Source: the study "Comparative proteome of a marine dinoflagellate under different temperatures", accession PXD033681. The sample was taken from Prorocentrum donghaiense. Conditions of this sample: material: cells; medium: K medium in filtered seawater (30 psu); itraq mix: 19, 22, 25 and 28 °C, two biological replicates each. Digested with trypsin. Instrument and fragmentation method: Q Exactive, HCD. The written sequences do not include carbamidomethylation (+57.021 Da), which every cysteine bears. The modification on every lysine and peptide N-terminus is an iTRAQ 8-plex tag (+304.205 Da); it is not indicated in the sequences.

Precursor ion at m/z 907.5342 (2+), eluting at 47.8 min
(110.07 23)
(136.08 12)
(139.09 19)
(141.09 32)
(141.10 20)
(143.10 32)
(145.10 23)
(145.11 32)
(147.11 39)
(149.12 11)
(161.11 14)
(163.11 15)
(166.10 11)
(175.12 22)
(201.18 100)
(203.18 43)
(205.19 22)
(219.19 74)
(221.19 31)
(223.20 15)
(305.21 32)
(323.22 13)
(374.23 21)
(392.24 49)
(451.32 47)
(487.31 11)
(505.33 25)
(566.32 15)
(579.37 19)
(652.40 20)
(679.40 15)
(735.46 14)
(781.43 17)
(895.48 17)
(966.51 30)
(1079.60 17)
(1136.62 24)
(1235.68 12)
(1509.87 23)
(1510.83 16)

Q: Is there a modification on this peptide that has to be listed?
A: No modifications to list.

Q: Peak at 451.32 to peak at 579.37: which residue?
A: The match is glutamine (Q): gap 128.05, residue mass 128.06.

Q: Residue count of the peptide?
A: It contains 11 residues.

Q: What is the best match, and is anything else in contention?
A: SIFENAIGVQK
Confidence in the match: near certain

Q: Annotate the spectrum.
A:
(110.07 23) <?>
(136.08 12) <?>
(139.09 19) <?>
(141.09 32) <?>
(141.10 20) <?>
(143.10 32) <?>
(145.10 23) <?>
(145.11 32) <?>
(147.11 39) <?>
(149.12 11) <?>
(161.11 14) <?>
(163.11 15) <?>
(166.10 11) <?>
(175.12 22) <?>
(201.18 100) <?>
(203.18 43) <?>
(205.19 22) <?>
(219.19 74) <?>
(221.19 31) <?>
(223.20 15) <?>
(305.21 32) <tag ion>
(323.22 13) <?>
(374.23 21) <?>
(392.24 49) <b1>
(451.32 47) <y1>
(487.31 11) <b2-H2O>
(505.33 25) <b2>
(566.32 15) <?>
(579.37 19) <y2>
(652.40 20) <b3>
(679.40 15) <?>
(735.46 14) <y4>
(781.43 17) <b4>
(895.48 17) <b5>
(966.51 30) <b6>
(1079.60 17) <b7>
(1136.62 24) <b8>
(1235.68 12) <b9>
(1509.87 23) <?>
(1510.83 16) <?>

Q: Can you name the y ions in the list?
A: y1, y2 and y4.

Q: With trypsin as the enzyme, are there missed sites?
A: Missed sites: 0.

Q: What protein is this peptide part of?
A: Pyruvate:ferredoxin (Flavodoxin) oxidoreductase (PCOR1329_LOCUS4591, A0ABN9PS01, Prorocentrum cordatum), residues 418 to 428.

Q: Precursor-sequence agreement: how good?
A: The error is -1.1 ppm relative to the theoretical m/z of 907.5352.